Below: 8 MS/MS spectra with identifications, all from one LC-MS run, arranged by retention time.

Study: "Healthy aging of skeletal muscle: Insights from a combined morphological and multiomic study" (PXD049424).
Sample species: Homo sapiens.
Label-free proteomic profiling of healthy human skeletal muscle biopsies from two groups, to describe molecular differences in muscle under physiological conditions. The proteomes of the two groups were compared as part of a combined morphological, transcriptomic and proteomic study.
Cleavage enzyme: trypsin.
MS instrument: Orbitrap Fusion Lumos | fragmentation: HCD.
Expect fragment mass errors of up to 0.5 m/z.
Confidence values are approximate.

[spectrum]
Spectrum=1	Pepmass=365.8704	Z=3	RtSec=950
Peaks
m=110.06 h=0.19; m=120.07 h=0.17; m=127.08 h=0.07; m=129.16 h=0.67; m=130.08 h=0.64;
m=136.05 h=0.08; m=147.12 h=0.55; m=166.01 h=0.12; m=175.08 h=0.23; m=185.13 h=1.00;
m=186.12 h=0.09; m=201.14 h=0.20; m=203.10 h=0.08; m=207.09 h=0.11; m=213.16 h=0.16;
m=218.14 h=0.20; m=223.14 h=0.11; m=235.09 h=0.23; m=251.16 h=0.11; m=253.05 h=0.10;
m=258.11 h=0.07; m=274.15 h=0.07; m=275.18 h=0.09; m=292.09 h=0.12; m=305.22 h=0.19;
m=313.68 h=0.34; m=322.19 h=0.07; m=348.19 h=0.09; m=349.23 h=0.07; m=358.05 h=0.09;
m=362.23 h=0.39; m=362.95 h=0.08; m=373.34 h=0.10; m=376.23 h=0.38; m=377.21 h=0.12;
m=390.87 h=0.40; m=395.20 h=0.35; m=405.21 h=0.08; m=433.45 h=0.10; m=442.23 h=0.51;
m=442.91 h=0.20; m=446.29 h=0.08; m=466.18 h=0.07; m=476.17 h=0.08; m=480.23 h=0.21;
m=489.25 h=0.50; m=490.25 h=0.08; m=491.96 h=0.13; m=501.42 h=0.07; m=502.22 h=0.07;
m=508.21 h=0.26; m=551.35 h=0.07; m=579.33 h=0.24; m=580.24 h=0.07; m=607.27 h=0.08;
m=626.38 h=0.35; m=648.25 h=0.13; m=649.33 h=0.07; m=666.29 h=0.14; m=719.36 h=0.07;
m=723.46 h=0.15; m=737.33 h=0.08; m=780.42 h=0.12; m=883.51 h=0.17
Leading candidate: LVCGPHIASAK - strong, 90%
Peak annotations: 147.12 (y1 +K), 218.14 (y2 +A), 305.22 (y3 +S), 376.23 (y4 +A), 489.25 (y5 +I), 626.38 (y6 +H), 313.68 (y6++), 723.46 (y7 +P), 362.23 (y7++), 780.42 (y8 +G), 390.87 (y8++), 883.51 (y9 +C), 442.23 (y9++), 491.96 (y10++ +V), 213.16 (b2 +LV), 373.34 (b4 +CG), 607.27 (b6 +PH), 129.16 (y1-H2O), 201.14 (y2-NH3), 466.18 (b10-H2O++), 185.13 (a2), 110.06 (imm H), 377.21 (y4 M+1), 490.25 (y5 M+1)

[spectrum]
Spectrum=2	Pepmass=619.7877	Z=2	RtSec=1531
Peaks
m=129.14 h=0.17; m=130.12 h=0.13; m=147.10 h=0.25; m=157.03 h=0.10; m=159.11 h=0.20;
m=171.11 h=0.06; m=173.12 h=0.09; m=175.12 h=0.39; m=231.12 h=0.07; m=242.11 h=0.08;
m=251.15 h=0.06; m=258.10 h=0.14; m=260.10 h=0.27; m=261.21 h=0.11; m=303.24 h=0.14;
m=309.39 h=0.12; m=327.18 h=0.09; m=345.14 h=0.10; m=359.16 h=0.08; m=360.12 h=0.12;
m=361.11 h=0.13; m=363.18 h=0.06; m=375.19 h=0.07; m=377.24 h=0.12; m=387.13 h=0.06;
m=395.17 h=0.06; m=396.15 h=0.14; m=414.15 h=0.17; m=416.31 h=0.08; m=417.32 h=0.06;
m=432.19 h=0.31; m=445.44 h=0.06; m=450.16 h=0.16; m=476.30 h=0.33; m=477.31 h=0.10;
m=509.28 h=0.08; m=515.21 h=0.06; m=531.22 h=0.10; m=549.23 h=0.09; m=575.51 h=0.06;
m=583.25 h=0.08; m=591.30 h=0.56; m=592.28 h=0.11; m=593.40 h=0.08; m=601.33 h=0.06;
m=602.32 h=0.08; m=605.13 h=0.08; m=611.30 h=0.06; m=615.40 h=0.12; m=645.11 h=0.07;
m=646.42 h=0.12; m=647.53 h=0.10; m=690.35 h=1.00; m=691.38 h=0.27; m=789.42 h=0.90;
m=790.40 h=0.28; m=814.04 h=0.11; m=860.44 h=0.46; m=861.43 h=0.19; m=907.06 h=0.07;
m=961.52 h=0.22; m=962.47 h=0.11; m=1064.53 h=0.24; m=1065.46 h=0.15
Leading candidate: SSCTAVVDVSDR - strong, 90%
Peak annotations: 377.24 (y3 +SDR), 476.30 (y4 +V), 591.30 (y5 +D), 690.35 (y6 +V), 789.42 (y7 +V), 395.17 (y7++), 860.44 (y8 +A), 961.52 (y9 +T), 450.16 (b5), 549.23 (b6 +V), 359.16 (y3-H2O), 360.12 (y3-NH3), 157.03 (b2-H2O), 260.10 (b3-H2O), 361.11 (b4-H2O), 432.19 (b5-H2O), 531.22 (b6-H2O), 147.10 (a2), 175.12 (y1 or b2), 1064.53 (y10 or b11), 477.31 (y4 M+1), 592.28 (y5 M+1), 691.38 (y6 M+1), 790.40 (y7 M+1), 861.43 (y8 M+1), 962.47 (y9 M+1)

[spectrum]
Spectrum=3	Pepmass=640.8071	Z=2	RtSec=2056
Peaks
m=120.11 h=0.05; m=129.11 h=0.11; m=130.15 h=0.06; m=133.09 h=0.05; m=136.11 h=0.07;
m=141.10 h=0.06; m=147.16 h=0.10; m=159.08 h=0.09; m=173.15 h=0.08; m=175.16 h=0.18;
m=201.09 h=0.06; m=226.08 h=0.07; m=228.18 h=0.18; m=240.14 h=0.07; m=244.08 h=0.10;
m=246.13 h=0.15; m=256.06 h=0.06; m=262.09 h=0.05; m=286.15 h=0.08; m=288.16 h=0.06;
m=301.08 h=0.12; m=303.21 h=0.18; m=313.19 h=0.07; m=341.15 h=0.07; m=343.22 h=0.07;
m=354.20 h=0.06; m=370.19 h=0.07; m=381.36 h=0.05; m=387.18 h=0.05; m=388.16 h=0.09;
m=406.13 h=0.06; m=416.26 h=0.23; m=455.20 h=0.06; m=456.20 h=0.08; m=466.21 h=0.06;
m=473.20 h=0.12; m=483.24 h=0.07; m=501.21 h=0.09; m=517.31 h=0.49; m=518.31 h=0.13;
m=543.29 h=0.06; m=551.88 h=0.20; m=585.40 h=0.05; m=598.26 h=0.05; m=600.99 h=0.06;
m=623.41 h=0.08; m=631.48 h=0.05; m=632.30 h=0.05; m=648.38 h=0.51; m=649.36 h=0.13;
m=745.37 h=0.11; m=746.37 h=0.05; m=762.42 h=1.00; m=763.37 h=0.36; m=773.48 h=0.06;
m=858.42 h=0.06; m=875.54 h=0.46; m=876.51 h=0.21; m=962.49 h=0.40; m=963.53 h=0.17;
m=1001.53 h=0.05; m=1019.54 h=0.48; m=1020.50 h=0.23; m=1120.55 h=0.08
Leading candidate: GCTGSLNMTLQR - strong, 90%
Peak annotations: 175.16 (y1 +R), 303.21 (y2 +Q), 416.26 (y3 +L), 517.31 (y4 +T), 648.38 (y5 +M), 762.42 (y6 +N), 875.54 (y7 +L), 962.49 (y8 +S), 1019.54 (y9 +G), 1120.55 (y10 +T), 262.09 (b3 +GCT), 406.13 (b5 +GS), 286.15 (y2-NH3), 745.37 (y6-NH3), 858.42 (y7-NH3), 1001.53 (y9-H2O), 551.88 (y10-H2O++), 244.08 (b3-H2O), 301.08 (b4-H2O), 388.16 (b5-H2O), 501.21 (b6-H2O), 133.09 (a2), 518.31 (y4 M+1), 649.36 (y5 M+1), 763.37 (y6 M+1), 876.51 (y7 M+1), 963.53 (y8 M+1), 1020.50 (y9 M+1)

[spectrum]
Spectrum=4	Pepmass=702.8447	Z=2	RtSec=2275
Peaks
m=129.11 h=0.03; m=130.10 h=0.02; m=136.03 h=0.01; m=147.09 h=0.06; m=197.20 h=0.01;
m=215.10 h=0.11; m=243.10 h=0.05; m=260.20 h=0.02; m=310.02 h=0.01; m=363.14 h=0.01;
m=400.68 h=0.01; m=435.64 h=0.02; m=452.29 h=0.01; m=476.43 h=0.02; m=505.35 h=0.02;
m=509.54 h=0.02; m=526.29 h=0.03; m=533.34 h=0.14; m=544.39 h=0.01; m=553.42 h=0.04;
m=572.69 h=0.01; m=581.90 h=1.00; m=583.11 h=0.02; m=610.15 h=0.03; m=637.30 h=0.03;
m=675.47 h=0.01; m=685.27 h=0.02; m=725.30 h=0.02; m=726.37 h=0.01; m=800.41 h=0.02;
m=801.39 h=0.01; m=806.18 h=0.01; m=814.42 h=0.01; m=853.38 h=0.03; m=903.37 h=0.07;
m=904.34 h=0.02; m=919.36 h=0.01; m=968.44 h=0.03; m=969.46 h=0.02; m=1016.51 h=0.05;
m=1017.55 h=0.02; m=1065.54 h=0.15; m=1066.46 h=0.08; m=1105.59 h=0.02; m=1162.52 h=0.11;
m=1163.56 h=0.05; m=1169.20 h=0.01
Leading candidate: ELPPDQAQYCIK - strong, 90%
Peak annotations: 147.09 (y1 +K), 260.20 (y2 +I), 526.29 (y4 +YC), 853.38 (y7 +QAQ), 968.44 (y8 +D), 1065.54 (y9 +P), 533.34 (y9++), 1162.52 (y10 +P), 581.90 (y10++), 243.10 (b2 +EL), 129.11 (y1-H2O), 637.30 (y5-NH3), 215.10 (a2), 136.03 (imm Y), 1066.46 (y9 M+1), 1163.56 (y10 M+1)

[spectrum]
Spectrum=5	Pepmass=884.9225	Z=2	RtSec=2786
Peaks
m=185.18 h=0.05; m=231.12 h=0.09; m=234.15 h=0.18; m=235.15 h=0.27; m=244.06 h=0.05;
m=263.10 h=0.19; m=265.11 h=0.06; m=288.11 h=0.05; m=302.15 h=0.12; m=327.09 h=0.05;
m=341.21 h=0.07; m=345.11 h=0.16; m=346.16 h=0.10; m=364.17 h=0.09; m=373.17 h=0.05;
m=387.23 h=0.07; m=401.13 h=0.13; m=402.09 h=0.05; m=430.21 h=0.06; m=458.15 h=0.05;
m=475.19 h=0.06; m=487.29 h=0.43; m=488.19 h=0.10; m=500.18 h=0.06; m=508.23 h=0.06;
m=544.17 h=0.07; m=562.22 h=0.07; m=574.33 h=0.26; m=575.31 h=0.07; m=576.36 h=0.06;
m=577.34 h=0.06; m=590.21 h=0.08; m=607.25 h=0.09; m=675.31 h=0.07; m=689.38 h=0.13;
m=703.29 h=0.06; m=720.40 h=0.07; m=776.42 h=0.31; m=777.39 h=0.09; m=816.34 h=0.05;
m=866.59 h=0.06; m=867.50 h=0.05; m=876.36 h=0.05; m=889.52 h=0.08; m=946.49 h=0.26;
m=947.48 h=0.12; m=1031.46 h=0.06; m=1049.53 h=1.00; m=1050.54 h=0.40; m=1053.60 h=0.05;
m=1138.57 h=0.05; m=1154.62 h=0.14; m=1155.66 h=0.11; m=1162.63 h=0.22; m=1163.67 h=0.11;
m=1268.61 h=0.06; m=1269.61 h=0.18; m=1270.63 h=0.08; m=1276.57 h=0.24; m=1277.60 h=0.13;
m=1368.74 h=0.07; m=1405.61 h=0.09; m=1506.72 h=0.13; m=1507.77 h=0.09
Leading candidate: VYTENICGLSDSPGVSK - strong, 90%
Peak annotations: 234.15 (y2 +SK), 487.29 (y5 +PGV), 574.33 (y6 +S), 689.38 (y7 +D), 776.42 (y8 +S), 889.52 (y9 +L), 946.49 (y10 +G), 1049.53 (y11 +C), 1162.63 (y12 +I), 1276.57 (y13 +N), 1405.61 (y14 +E), 1506.72 (y15 +T), 263.10 (b2 +VY), 364.17 (b3 +T), 607.25 (b5 +EN), 720.40 (b6 +I), 373.17 (y4-NH3), 1031.46 (y11-H2O), 475.19 (b4-H2O), 590.21 (b5-NH3), 235.15 (a2), 488.19 (y5 M+1), 575.31 (y6 M+1), 777.39 (y8 M+1), 947.48 (y10 M+1), 1050.54 (y11 M+1), 1163.67 (y12 M+1), 1277.60 (y13 M+1), 1507.77 (y15 M+1)

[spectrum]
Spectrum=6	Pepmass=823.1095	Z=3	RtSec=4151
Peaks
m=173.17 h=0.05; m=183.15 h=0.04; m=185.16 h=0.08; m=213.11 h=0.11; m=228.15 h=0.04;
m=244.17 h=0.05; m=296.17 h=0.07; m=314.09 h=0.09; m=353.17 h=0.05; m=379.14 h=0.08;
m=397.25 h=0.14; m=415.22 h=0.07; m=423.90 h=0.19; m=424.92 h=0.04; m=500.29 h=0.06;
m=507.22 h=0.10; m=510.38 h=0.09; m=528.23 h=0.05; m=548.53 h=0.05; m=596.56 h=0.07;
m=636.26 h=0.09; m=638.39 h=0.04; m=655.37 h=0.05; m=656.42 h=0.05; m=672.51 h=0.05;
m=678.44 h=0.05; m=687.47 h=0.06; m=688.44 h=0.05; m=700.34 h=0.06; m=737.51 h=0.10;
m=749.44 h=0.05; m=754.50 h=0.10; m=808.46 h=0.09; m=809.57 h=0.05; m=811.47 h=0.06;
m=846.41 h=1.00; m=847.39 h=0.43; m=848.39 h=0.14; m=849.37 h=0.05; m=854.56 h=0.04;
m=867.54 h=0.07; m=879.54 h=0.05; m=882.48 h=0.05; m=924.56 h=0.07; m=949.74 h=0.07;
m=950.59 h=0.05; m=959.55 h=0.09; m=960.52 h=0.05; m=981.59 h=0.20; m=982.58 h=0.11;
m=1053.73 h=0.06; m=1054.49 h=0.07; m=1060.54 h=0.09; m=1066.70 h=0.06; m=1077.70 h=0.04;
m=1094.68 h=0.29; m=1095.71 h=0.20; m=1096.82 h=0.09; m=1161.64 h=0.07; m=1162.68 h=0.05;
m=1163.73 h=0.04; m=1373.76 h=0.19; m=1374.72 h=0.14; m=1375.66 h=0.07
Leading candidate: VKAENIVGLGLPDTTIPIECQEK - strong, 90%
Peak annotations: 507.22 (y4), 636.26 (y5 +E), 749.44 (y6 +I), 846.41 (y7 +P), 423.90 (y7++), 959.55 (y8 +I), 1060.54 (y9 +T), 1161.64 (y10 +T), 1373.76 (y12 +PD), 687.47 (y12++), 228.15 (b2 +VK), 655.37 (b6), 754.50 (b7 +V), 924.56 (b9 +GL), 981.59 (b10 +G), 1094.68 (b11 +L), 596.56 (b12++ +P), 678.44 (y12-H2O++), 638.39 (b6-NH3), 737.51 (b7-NH3), 397.25 (b8-H2O++), 847.39 (y7 M+1), 960.52 (y8 M+1), 982.58 (b10 M+1), 1095.71 (b11 M+1), 1162.68 (y10 M+1), 1374.72 (y12 M+1)

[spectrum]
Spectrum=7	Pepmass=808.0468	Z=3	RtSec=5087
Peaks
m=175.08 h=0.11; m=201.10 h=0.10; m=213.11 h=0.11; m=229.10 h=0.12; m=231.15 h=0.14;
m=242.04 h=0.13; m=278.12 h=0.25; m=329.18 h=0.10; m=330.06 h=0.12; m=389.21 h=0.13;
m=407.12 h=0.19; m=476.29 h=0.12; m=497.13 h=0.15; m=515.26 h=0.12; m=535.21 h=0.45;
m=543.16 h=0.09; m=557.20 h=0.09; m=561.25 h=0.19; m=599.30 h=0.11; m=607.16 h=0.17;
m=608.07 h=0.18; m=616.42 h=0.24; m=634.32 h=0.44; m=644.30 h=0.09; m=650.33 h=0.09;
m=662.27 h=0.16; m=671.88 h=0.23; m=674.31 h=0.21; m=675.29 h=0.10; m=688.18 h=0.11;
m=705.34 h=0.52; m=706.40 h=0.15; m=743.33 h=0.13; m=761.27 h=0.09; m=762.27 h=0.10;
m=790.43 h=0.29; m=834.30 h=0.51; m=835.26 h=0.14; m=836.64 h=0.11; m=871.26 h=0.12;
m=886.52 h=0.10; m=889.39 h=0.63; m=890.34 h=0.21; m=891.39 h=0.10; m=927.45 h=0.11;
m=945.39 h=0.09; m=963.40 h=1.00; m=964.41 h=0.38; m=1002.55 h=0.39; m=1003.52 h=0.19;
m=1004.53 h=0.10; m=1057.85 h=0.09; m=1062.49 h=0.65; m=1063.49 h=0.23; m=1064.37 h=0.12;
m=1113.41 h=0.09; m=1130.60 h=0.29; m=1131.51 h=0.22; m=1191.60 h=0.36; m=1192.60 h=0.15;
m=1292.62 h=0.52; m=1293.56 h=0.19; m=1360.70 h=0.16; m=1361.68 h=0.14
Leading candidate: KMDADLSQLQTEVEEAVQECR - strong, 90%
Peak annotations: 175.08 (y1 +R), 278.12 (y2 +C), 407.12 (y3 +E), 535.21 (y4 +Q), 634.32 (y5 +V), 705.34 (y6 +A), 834.30 (y7 +E), 963.40 (y8 +E), 1062.49 (y9 +V), 1191.60 (y10 +E), 1292.62 (y11 +T), 561.25 (b5), 674.31 (b6 +L), 761.27 (b7 +S), 889.39 (b8 +Q), 1002.55 (b9 +L), 1130.60 (b10 +Q), 616.42 (b11++ +T), 1360.70 (b12 +E), 389.21 (y3-H2O), 945.39 (y8-H2O), 242.04 (b2-H2O), 543.16 (b5-H2O), 743.33 (b7-H2O), 671.88 (b12-H2O++), 675.29 (b6 M+1), 706.40 (y6 M+1), 835.26 (y7 M+1), 890.34 (b8 M+1), 964.41 (y8 M+1), 1003.52 (b9 M+1), 1063.49 (y9 M+1), 1131.51 (b10 M+1), 1192.60 (y10 M+1), 1293.56 (y11 M+1), 1361.68 (b12 M+1)

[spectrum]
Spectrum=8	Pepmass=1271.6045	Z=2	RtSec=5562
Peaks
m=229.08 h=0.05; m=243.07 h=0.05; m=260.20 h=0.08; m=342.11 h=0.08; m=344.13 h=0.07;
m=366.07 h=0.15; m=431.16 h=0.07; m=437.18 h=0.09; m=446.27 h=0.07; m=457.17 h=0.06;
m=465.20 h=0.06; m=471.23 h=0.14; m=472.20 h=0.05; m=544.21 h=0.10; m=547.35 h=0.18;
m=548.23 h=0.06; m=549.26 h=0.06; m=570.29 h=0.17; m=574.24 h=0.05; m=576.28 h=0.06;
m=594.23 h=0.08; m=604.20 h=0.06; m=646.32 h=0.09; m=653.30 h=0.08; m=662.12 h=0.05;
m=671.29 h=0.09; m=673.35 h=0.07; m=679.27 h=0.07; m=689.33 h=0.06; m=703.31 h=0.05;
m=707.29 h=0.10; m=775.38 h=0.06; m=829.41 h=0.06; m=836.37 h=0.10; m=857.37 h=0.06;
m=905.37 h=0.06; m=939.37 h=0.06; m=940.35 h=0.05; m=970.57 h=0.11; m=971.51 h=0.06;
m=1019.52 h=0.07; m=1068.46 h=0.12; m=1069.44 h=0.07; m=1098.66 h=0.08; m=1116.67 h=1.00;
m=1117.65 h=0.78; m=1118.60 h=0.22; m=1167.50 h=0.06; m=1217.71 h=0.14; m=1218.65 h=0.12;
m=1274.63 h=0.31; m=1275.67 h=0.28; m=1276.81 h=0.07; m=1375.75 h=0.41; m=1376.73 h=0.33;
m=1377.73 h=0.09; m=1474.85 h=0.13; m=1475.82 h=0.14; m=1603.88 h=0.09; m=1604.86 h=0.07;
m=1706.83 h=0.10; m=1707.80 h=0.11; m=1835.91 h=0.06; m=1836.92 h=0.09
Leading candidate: YSDVELECEVTGTPPFEVTWLK - strong, 90%
Peak annotations: 260.20 (y2 +LK), 446.27 (y3 +W), 547.35 (y4 +T), 646.32 (y5 +V), 775.38 (y6 +E), 1019.52 (y8 +PF), 1116.67 (y9 +P), 1217.71 (y10 +T), 1274.63 (y11 +G), 1375.75 (y12 +T), 1474.85 (y13 +V), 1603.88 (y14 +E), 1706.83 (y15 +C), 1835.91 (y16 +E), 366.07 (b3 +YSD), 465.20 (b4 +V), 594.23 (b5 +E), 707.29 (b6 +L), 836.37 (b7 +E), 939.37 (b8 +C), 1068.46 (b9 +E), 1167.50 (b10 +V), 1098.66 (y9-H2O), 576.28 (b5-H2O), 689.33 (b6-H2O), 437.18 (a4), 679.27 (a6), 548.23 (y4 M+1), 1069.44 (b9 M+1), 1117.65 (y9 M+1), 1218.65 (y10 M+1), 1275.67 (y11 M+1), 1376.73 (y12 M+1), 1475.82 (y13 M+1), 1604.86 (y14 M+1), 1707.80 (y15 M+1)